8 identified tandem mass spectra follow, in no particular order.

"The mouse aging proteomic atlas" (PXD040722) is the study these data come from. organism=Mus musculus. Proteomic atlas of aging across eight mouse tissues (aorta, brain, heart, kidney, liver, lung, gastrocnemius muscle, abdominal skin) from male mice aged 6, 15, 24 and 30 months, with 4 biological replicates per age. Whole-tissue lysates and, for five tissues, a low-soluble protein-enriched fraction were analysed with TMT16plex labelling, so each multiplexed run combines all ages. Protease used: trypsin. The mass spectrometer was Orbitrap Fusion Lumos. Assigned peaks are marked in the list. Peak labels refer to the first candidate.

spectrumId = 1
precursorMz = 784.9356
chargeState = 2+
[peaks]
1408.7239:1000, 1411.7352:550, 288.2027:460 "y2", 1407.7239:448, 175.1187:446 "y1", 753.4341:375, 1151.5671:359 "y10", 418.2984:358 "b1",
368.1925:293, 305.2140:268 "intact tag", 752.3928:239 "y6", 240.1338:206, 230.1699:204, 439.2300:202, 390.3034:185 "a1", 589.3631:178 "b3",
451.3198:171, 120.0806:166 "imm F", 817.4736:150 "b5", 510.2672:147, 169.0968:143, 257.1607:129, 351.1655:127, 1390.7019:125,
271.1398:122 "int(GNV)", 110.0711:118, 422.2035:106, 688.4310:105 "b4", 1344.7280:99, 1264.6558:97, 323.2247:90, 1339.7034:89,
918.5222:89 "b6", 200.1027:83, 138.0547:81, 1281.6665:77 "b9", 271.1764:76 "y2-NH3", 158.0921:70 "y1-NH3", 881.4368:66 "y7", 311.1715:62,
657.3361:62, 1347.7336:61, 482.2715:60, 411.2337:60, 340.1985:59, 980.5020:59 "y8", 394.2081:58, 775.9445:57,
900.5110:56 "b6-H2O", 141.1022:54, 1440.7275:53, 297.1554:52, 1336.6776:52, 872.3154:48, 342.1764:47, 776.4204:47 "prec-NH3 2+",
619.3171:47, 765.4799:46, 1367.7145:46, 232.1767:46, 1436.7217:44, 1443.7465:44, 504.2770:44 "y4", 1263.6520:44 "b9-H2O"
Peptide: [TMTpro]-IGNVETFSEIR, probability 0.99
Bond coverage: 8 of 10

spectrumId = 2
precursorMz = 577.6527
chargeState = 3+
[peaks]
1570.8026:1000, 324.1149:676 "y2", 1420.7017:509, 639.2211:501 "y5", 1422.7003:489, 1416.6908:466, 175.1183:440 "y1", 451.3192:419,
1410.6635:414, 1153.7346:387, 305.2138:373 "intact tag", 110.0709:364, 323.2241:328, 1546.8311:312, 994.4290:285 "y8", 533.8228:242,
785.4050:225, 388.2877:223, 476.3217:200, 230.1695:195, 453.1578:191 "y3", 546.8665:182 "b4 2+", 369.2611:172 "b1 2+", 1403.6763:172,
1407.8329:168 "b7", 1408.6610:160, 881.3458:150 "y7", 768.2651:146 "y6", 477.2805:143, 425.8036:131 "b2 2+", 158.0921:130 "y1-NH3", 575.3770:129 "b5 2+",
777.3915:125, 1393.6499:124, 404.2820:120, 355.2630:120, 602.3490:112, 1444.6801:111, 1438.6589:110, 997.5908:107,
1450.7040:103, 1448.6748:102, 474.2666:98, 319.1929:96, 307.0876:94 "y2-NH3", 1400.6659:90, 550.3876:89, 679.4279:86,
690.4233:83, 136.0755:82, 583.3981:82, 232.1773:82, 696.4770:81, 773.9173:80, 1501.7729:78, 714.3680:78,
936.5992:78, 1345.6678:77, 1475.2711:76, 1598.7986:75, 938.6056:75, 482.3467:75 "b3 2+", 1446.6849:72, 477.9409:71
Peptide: [+304.2071]-K[+304.2071]LLEGEEC[+45.9877]R, probability 0.90

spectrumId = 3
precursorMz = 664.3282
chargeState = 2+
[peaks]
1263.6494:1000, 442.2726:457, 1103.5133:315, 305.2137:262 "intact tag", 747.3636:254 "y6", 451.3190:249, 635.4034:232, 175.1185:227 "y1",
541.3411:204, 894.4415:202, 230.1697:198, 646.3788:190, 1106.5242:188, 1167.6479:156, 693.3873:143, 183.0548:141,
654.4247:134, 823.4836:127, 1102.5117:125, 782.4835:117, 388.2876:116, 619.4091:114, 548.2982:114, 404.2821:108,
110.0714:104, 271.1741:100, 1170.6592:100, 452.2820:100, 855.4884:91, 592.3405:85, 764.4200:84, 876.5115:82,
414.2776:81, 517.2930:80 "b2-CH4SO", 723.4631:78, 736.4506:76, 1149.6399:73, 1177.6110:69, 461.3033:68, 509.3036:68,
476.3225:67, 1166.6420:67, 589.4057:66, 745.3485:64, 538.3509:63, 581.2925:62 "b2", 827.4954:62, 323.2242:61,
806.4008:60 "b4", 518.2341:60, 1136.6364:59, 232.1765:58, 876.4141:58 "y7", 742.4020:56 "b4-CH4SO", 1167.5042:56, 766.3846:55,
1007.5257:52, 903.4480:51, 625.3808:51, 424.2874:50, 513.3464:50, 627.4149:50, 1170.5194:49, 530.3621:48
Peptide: [+304.2071]-M[+15.9949]EPQVC[+45.9877]VR, probability 0.90

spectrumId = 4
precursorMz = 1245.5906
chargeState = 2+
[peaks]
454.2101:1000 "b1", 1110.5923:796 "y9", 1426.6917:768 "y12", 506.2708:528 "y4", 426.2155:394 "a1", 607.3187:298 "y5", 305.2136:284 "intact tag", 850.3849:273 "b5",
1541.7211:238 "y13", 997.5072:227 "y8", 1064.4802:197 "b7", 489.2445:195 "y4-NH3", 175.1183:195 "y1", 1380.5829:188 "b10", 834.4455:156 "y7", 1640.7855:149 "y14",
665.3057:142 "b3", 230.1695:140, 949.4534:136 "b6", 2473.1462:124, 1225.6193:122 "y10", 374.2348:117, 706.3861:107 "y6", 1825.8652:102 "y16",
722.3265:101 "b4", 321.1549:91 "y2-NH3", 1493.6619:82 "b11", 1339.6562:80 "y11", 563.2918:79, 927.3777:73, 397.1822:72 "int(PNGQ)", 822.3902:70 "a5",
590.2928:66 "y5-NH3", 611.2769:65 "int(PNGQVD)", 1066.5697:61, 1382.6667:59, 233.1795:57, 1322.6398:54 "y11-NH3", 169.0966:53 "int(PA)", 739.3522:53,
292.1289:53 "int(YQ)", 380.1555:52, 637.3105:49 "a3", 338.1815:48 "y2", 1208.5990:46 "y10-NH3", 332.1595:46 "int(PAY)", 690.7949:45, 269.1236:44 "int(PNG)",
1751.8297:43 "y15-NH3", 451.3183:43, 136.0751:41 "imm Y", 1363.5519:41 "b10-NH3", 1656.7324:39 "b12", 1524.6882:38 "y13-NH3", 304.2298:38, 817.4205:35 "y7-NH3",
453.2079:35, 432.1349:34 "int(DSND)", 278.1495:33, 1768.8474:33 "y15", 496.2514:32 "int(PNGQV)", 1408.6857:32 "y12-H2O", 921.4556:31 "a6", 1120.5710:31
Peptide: [+304.2071]-C[+45.9877]PNGQVDSNDIYQVTPAYR, probability 0.90

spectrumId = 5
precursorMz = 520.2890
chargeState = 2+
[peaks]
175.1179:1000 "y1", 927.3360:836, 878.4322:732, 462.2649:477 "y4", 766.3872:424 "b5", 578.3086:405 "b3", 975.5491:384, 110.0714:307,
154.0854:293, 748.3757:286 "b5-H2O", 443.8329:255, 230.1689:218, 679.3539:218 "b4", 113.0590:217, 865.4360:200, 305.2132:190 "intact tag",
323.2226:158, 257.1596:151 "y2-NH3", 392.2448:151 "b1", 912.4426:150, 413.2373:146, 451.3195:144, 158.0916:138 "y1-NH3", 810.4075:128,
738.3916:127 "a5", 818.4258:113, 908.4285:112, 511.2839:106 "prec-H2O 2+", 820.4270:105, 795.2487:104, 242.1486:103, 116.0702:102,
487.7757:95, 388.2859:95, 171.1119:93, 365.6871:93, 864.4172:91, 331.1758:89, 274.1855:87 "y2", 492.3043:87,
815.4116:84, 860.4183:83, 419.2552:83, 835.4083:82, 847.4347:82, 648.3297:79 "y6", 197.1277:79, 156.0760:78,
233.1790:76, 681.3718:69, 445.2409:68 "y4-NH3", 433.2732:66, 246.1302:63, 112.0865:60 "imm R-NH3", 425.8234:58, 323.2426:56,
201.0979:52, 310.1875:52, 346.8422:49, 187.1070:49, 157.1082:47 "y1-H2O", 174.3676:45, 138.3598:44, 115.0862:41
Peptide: [TMTpro]-SGETSVR, probability 0.95
Bond coverage: 5 of 6

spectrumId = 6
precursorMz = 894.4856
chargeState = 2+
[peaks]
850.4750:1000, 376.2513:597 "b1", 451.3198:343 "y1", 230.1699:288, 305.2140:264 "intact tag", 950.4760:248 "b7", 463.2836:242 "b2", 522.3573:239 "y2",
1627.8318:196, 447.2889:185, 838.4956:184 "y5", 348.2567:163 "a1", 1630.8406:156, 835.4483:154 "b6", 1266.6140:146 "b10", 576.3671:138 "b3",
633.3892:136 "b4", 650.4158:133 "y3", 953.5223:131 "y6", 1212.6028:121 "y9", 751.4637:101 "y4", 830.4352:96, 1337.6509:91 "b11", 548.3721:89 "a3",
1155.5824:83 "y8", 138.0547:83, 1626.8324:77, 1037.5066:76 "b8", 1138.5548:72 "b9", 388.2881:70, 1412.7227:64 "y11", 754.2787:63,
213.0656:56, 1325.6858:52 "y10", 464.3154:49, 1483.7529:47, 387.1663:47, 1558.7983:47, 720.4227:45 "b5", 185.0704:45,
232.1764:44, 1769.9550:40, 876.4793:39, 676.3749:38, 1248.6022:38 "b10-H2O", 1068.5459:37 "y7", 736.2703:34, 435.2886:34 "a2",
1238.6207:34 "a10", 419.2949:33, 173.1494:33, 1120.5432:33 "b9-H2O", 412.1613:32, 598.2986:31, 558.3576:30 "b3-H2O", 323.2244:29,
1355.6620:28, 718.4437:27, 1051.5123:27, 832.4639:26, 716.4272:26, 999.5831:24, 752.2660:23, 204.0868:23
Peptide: [TMTpro]-ASLGSDDSTQAK[TMTpro], probability 0.99
Bond coverage: 11 of 11

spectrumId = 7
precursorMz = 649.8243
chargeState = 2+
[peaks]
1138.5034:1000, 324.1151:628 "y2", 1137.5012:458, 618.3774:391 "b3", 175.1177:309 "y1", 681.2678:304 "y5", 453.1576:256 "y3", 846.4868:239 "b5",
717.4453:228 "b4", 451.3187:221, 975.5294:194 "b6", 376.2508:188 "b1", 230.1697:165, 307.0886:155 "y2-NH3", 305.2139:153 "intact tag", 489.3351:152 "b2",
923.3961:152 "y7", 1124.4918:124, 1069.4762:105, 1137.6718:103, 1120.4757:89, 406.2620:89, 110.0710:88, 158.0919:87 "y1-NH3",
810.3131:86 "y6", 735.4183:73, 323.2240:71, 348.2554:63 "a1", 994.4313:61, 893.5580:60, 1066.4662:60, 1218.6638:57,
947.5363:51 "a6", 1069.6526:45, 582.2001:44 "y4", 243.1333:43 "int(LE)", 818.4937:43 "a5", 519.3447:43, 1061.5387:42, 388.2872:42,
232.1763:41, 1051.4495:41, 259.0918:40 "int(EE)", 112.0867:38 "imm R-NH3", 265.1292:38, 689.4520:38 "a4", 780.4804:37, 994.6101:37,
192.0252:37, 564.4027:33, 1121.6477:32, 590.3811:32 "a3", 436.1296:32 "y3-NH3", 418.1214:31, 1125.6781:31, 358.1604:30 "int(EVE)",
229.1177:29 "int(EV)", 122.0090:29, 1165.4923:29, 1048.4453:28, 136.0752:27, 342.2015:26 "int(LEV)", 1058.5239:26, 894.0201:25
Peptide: [+304.2071]-ALEVEEC[+45.9877]R, probability 0.90

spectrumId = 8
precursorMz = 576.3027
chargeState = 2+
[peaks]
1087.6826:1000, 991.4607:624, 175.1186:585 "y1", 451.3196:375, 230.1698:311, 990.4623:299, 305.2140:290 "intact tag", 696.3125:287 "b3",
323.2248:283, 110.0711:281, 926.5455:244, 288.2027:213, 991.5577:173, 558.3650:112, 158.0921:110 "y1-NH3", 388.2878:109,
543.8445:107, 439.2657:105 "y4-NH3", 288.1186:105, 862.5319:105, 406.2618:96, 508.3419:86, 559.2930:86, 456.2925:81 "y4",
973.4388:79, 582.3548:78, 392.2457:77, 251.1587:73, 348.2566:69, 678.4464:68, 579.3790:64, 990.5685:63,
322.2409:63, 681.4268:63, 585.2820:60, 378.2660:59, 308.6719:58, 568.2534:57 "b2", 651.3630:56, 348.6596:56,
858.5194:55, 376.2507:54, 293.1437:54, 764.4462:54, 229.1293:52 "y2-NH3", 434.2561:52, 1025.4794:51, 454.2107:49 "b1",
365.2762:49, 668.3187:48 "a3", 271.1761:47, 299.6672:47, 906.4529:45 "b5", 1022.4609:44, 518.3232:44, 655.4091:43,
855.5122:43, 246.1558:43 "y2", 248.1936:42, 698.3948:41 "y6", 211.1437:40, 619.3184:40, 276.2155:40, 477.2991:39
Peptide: [+304.2071]-C[+45.9877]NQPLAR, probability 0.90